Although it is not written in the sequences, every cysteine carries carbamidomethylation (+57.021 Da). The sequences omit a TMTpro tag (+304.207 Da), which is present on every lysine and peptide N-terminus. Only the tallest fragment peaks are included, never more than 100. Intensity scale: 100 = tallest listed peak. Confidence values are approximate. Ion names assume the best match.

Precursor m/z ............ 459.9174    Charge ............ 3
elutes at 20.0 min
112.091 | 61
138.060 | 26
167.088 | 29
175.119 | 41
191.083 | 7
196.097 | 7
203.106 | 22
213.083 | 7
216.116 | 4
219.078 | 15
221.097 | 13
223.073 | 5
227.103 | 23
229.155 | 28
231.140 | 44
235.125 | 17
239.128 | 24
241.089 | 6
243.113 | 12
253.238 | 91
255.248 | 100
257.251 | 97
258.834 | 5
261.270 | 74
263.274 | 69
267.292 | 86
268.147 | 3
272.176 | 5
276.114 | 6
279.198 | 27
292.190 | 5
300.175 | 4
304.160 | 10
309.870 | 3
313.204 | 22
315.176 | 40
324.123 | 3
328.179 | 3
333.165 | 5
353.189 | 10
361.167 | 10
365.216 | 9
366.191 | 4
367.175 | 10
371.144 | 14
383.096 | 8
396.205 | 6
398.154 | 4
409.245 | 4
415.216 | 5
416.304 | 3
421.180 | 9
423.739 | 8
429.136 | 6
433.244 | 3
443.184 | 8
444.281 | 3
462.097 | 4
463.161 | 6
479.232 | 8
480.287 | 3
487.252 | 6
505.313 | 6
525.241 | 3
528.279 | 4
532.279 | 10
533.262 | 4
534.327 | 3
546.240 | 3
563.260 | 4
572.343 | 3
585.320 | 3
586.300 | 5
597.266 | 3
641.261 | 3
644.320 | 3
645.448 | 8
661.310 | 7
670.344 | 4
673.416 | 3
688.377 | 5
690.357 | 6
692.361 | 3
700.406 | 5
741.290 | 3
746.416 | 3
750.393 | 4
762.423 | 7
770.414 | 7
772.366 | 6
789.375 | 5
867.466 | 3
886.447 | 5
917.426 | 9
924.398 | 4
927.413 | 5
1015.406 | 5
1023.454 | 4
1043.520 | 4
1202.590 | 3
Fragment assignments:
mz,ion
175.119,y1
304.160,y2
532.279,y4
661.310,y5
789.375,y6
917.426,y7
423.739,b4++
572.343,b2-NH3
700.406,b3-NH3
Proposed peptides:
  RQQEVEER (0.90)
Elemental formula: C50[13C]7H97N17[15N]2O20; Calculated mass: 1376.7333 Da; Precursor mass error: -2.1 ppm; Explained intensity: 7%; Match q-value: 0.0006; Residues the ladder does not order: V5-E6

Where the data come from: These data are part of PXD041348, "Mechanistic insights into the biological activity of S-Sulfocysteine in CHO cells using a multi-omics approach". organism=Cricetulus griseus. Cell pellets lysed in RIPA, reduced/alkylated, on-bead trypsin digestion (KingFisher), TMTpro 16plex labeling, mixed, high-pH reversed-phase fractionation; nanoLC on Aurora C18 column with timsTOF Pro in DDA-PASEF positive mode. Sample conditions: run type: fraction series; strain: CHO-K1 GS; material: cells; extract: tryptic peptides, high pH reversed-phase fraction; fraction: fraction 1. The peptides result from digestion with trypsin. Which instrument? timsTOF Pro.